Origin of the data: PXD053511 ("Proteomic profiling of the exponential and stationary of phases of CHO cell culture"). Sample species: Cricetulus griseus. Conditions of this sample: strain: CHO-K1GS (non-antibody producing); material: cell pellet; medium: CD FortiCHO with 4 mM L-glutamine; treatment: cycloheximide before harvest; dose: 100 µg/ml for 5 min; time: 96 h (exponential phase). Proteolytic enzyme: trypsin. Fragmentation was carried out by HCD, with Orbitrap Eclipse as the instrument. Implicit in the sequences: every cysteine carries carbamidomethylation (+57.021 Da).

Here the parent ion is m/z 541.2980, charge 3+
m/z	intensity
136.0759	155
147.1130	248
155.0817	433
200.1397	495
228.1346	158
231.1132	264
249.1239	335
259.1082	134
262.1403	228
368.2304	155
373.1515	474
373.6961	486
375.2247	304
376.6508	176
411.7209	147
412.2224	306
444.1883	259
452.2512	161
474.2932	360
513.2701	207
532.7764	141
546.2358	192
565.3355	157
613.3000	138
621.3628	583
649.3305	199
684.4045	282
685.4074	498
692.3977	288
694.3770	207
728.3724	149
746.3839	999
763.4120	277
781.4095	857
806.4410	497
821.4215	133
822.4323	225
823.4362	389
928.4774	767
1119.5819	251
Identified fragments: Y immonium (136.0759), y1 (147.1130), a2 (200.1397), b2 (228.1346), y6(2+) (373.6961), y5 (649.3305), y6-H2O (728.3724), y6 (746.3839), b6 (763.4120), y9 (1119.5819)
Candidates, best first:
1) NLFKPYLPTQSWK (firm)
Modifications: none
Explained intensity: 27%
Cleavages seen: 6 of 12
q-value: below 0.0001
Looks chimeric with: GPFSEISAFK (2+), giving b2 (155.0817), y4 (452.2512), y5 (565.3355), y6 (694.3770), y7 (781.4095), y8 (928.4774)